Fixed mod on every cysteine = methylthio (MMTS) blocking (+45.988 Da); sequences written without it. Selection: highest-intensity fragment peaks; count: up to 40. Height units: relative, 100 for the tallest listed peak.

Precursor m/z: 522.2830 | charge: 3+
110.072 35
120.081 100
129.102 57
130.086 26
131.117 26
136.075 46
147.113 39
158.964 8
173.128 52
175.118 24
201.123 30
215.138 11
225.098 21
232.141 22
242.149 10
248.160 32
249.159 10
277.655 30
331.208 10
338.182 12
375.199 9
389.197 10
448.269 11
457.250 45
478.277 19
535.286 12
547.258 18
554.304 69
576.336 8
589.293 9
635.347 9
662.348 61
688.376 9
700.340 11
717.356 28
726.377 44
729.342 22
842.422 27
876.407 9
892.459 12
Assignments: 147.113 [y1 +K], 248.160 [y2 +T], 576.336 [y5 +QSL], 662.348 [y11++], 726.377 [y12++ +Q], 242.149 [b2 +IQ], 129.102 [y1-H2O], 130.086 [y1-NH3], 120.081 [imm. F]
Match: IQSDRELFQSLTK
Certainty: 99%
Modifications: none
Precursor error: +1.0 ppm
Explained intensity: 36%
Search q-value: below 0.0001
From protein: Sec sixty-one protein homolog (SSH1, P38353)
Position in protein: 109-121
Neutral mass: 1563.827 Da
Order not fixed by the main ion series: S3-F8, Q9-L11

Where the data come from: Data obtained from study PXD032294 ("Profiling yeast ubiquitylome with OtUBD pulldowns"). The biological source of the sample is Saccharomyces cerevisiae. Sample conditions: material: whole cell lysate, affinity pulldown eluate; medium: YPD; time: mid-exponential phase. Digested with trypsin. The instrument was Q Exactive.